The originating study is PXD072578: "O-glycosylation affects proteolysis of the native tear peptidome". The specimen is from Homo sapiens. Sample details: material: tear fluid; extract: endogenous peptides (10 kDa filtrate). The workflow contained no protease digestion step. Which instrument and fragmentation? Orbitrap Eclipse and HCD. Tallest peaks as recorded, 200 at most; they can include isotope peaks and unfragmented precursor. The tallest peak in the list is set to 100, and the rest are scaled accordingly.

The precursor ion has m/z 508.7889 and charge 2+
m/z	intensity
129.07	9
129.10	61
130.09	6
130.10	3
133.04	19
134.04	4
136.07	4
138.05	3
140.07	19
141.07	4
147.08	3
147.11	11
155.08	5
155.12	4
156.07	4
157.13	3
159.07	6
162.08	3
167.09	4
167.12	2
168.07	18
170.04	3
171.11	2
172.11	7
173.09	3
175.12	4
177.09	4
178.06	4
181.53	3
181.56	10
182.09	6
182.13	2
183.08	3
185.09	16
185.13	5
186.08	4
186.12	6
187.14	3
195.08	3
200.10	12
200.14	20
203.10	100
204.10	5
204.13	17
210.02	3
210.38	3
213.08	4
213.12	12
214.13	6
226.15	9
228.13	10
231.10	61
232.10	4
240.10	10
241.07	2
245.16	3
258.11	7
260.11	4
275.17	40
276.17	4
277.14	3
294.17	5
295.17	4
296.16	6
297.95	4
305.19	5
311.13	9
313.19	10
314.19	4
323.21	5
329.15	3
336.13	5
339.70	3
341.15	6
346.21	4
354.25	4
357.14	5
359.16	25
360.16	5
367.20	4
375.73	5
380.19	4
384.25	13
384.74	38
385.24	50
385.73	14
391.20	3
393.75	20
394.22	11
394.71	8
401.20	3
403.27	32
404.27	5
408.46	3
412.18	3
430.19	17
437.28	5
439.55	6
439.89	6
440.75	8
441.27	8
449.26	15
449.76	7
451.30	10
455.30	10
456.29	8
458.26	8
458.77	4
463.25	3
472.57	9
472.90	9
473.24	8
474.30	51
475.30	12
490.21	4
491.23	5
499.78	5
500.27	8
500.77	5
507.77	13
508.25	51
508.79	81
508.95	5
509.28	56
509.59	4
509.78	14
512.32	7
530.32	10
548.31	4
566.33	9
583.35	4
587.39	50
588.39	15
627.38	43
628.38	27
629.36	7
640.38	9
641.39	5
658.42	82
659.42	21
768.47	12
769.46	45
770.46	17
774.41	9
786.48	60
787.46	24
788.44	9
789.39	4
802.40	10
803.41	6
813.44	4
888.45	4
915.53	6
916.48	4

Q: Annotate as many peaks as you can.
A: int(AG) = 129.07; y1-H2O = 129.10; y1-NH3 = 130.09; y1-H2O iso1 = 130.10; y1 = 147.11; int(AL-CO) = 157.13; int(QA-CO) = 172.11; int(AL) = 185.13; y2-H2O = 186.12; int(QA) = 200.10; int(AK) = 200.14; a2 = 203.10; y2 = 204.13; b2-H2O = 213.08; b2 = 231.10; int(EQ-H2O) = 240.10; int(EQ) = 258.11; y3 = 275.17; y3 iso1 = 276.17; int(QAL) = 313.19; int(QAL) iso1 = 314.19; b3-H2O = 341.15; b3 = 359.16; b3 iso1 = 360.16; y8-NH3 2+ = 385.24; y8 2+ = 393.75; y4 = 403.27; y4 iso1 = 404.27; b4-H2O = 412.18; b4 = 430.19; y9-H2O 2+ = 449.26; y9 2+ = 458.26; y9 2+ iso1 = 458.77; y5 = 474.30; y5 iso1 = 475.30; prec-H2O 2+ = 499.78; prec-NH3 2+ = 500.27; prec-NH3 2+ iso1 = 500.77; prec 2+ = 508.79; y6 = 587.39; y6 iso1 = 588.39; y7 = 658.42; y7 iso1 = 659.42; y8-NH3 = 769.46; y8-NH3 iso1 = 770.46; y8 = 786.48; b8 = 813.44; y9 = 915.53

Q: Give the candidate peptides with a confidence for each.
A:
* TEQALAKAGK | confident

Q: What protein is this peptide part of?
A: Extracellular glycoprotein lacritin (LACRT, Q9GZZ8), residues 95 to 104.

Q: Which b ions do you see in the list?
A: b2, b3, b4 and b8.